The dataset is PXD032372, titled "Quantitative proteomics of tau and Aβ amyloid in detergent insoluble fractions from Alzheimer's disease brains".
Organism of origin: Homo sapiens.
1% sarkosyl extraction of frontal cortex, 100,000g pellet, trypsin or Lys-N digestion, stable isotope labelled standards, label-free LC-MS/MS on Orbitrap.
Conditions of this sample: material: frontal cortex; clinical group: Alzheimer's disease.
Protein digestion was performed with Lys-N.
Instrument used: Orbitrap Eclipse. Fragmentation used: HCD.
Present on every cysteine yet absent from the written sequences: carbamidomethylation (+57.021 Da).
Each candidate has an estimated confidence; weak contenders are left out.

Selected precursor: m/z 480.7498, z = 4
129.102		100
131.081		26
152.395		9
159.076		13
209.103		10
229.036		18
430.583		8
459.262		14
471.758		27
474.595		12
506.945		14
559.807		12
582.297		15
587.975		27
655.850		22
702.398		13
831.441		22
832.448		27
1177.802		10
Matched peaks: 702.398: y(5); 129.102: b(2)^2; 831.441: b(7)
Assignment: KKHQDPPNSGENRKER
Estimated confidence: 60%
Observed mass: 1918.970 Da